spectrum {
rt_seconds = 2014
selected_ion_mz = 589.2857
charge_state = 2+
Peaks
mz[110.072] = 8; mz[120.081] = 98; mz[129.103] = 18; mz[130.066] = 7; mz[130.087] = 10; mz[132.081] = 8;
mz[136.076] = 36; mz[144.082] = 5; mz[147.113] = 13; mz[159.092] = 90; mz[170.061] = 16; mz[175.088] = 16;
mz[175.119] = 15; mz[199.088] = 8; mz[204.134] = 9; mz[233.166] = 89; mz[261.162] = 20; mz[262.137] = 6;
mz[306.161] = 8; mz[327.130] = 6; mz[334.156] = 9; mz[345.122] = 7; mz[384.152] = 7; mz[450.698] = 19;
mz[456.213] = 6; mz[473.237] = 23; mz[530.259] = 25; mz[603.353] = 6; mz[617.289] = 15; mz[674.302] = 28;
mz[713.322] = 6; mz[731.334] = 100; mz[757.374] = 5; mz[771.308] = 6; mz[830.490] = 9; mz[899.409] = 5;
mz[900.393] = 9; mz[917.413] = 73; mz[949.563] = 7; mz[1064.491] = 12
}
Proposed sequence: IFWGGSGPNDK 0.99
Mods: none; Molecular formula: C54H76N14O16; Monoisotopic mass: 1176.5564 Da; Matched intensity: 81%; Bond coverage: 9 of 10; Stretches of unproven order: P8-N9
Peaks accounted for:
120.081  imm F
129.103  y1-H2O
130.087  y1-NH3
147.113  y1
159.092  imm W
233.166  a2
261.162  b2
262.137  y2
306.161  int(FW-CO)
327.130  int(PND)
334.156  int(FW)
384.152  int(GPND)
450.698  y9-NH3^2
456.213  y4-NH3
473.237  y4
530.259  y5
617.289  y6
674.302  y7
713.322  y8-H2O
731.334  y8
899.409  b9-NH3
900.393  y9-NH3
917.413  y9
1064.491  y10

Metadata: Proteins were cut into peptides with trypsin. MS2 fragmentation method: HCD.